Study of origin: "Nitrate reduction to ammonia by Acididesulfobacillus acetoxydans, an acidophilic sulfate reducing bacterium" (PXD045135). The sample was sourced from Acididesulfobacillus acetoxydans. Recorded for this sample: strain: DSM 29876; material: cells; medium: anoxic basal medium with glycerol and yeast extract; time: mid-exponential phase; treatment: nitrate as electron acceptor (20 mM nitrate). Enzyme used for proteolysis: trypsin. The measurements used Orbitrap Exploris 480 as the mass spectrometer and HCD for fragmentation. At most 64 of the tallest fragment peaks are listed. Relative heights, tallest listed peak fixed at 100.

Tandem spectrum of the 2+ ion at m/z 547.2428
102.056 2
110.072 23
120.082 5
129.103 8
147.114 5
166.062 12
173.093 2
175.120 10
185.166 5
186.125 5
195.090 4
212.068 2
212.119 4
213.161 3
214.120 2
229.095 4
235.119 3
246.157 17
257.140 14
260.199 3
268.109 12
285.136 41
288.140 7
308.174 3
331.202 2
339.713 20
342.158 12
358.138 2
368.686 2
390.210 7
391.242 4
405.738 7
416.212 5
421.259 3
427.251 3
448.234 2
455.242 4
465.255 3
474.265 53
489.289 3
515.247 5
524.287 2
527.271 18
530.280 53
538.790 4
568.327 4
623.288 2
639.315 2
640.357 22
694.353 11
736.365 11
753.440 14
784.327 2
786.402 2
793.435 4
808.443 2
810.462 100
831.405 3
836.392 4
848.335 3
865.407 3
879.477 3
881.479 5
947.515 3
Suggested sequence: M(+15.99)DHGYLDAR
Confidence in the match: 0.98
Modified residues: oxidation on M1 | Chemical formula: C45H68N14O16S | Error: +4.8 ppm | Intensity explained: 21% | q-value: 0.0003 | Source protein: UDP-N-acetylglucosamine 1-carboxyvinyltransferase (murA, A0A8S0VVK7) | Residues: 139-147 | Precursor neutral mass: 1092.471 Da
Peak identities:
y4: 474.265
immonium H: 110.072
y2: 246.157
y6: 694.353
y1: 175.120
y7^2: 416.212
b7: 848.335
y7: 831.405
b7-CH4SO: 784.327
Likely co-fragmented peptide: FHGLLHSGAR, 2+, precursor 547.80. Ions: b2 285.136, b3 342.158, y4 390.210, b4 455.242, y5 527.271, b5 568.327, y6 640.357, y7 753.440, y8 810.462, y9 947.515